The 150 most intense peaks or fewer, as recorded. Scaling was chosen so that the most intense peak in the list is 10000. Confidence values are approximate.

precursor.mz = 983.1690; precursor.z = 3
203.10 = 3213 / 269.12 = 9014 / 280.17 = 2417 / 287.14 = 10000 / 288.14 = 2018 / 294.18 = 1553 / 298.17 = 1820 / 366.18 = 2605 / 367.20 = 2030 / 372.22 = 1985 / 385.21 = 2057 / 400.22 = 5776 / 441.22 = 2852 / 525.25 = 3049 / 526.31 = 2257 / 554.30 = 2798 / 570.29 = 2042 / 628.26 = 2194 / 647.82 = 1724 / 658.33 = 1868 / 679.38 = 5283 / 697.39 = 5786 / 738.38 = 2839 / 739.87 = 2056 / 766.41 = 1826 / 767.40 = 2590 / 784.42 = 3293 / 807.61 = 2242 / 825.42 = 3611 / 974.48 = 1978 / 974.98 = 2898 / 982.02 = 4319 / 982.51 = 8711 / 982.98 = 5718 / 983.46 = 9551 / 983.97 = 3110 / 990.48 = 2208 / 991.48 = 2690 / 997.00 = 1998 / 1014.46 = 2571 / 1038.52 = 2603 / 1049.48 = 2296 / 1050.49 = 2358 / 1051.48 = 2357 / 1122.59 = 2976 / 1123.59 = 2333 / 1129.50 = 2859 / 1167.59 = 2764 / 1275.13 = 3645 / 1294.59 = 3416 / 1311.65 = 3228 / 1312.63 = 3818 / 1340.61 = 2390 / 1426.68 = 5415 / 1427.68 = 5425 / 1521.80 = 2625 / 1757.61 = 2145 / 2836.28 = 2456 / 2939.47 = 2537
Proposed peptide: GTQLPTVSPSPPVM(ox)IPTVPHTEYIEGSP
Est. probability: 90%
Calculated mass: 2946.4685 Da | Mass error: +5.7 ppm | Bond coverage: 7 of 27 | Measured neutral mass: 2946.485 Da | Order not fixed by the main ion series: G1-Q3, P5-V7, P9-S10, P11-I15, P16-G26, S27-P28
Fragment assignments: 203.10 y2, 269.12 b3-18, 280.17 int PTV-18, 287.14 b3, 288.14 b3 iso1, 294.18 int PPV, 298.17 int PTV, 372.22 a4, 385.21 int PTVS, 400.22 b4, 441.22 int PPVM(ox), 554.30 int PPVM(ox)I, 679.38 b7-18, 697.39 b7, 766.41 b8-18, 767.40 b8-17, 784.42 b8, 990.48 y18^2+, 1014.46 y9-18, 1426.68 y13, 1427.68 y13 iso1, 1521.80 b15

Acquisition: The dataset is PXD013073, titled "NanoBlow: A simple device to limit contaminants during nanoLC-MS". The sample derives from Mus musculus. Experimental condition: material: brain tryptic digest; dose: 100 ng peptide injected. Peptides were produced with trypsin as the protease. Which instrument and fragmentation? Q Exactive and HCD.